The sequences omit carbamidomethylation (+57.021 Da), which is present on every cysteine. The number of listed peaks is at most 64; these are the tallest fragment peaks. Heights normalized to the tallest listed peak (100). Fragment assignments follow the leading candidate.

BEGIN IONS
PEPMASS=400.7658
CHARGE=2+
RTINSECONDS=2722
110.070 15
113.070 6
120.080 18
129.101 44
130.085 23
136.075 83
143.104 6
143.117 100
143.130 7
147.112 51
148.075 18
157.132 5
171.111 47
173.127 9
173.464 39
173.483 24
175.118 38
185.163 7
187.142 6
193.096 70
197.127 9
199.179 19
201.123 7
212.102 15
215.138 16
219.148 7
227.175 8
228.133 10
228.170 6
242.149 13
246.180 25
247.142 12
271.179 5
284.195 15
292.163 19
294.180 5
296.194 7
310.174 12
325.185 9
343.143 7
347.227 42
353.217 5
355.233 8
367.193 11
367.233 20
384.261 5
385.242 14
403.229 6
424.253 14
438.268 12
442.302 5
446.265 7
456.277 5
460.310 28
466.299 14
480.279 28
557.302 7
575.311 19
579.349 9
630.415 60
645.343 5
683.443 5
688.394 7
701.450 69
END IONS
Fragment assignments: 147.112 y1 +K | 246.180 y2 +V | 347.227 y3 +T | 460.310 y4 +L | 630.415 y6 +GI | 701.450 y7 +A | 171.111 b2 +VA | 228.133 b3 +G | 129.101 y1-H2O | 130.085 y1-NH3 | 228.170 y2-H2O | 442.302 y4-H2O | 683.443 y7-H2O | 143.117 a2 | 242.149 internal-AGI | 284.195 internal-GIL | 355.233 internal-AGIL | 385.242 internal-GILT
Leading candidate: VAGILTVK - 0.99
PTMs: none; Molecular formula: C37H69N9O10; Calculated mass: 799.5167 Da; Intensity explained: 45%; Cleavages seen: 7 of 7; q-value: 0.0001; Observed mass: 799.517 Da

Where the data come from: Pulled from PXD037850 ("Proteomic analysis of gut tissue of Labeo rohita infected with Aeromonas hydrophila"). The origin of the sample is Labeo rohita. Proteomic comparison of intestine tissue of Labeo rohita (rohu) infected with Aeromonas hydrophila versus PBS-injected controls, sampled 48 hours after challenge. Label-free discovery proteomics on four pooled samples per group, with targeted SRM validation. The sample was digested using trypsin. For these measurements the instrument was Orbitrap Fusion and fragmentation was done by HCD.